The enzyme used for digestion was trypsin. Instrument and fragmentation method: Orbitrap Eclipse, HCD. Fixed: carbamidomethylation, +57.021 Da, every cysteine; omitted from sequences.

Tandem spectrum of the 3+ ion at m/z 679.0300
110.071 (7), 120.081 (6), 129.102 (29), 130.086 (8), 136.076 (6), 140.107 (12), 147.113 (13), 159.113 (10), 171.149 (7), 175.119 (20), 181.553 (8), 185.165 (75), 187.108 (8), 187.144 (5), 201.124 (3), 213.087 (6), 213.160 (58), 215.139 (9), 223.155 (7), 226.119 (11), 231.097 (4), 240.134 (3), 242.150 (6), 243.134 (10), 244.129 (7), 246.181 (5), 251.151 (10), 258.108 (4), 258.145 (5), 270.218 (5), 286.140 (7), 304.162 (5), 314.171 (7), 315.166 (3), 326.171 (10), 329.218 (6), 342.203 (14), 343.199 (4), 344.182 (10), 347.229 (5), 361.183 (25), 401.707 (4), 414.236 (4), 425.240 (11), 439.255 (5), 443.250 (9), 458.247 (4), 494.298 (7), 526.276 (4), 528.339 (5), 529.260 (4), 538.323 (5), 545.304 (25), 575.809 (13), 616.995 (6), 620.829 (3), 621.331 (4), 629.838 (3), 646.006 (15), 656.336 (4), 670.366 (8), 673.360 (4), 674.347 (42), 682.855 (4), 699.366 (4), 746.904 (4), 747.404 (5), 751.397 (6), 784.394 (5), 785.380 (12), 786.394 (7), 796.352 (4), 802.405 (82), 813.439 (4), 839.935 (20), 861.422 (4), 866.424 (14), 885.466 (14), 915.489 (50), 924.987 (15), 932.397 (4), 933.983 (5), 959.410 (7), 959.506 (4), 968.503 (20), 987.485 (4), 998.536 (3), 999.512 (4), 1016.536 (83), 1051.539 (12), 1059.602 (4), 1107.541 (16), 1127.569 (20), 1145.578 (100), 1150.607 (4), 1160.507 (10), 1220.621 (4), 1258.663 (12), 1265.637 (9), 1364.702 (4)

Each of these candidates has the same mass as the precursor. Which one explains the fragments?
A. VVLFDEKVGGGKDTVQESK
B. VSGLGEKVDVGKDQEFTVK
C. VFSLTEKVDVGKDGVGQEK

B, which is VSGLGEKVDVGKDQEFTVK. Per candidate, the matched b and y ions number 2 for A, 21 for B and 3 for C.

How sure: very strong
Fragment assignments: 147.113 (y1) | 246.181 (y2) | 347.229 (y3) | 494.298 (y4) | 751.397 (y6) | 866.424 (y7) | 1051.539 (y9) | 526.276 (y9^2) | 1150.607 (y10) | 575.809 (y10^2) | 1265.637 (y11) | 1364.702 (y12) | 682.855 (y12^2) | 746.904 (y13^2) | 839.935 (y15^2) | 924.987 (y17^2) | 616.995 (y17^3) | 968.503 (y18^2) | 646.006 (y18^3) | 187.108 (b2) | 244.129 (b3) | 414.236 (b5) | 885.466 (b9) | 129.102 (y1-18) | 130.086 (y1-17) | 329.218 (y3-18) | 674.347 (y12-17^2) | 959.506 (y18-18^2) | 226.119 (b3-18) | 159.113 (a2) | 240.134 (internal SGL-18) | 258.145 (internal SGL) | 314.171 (internal VDV) | 315.166 (internal GEK) | 343.199 (internal KVD) | 120.081 (F immonium) | 747.404 (y13^2 isotope)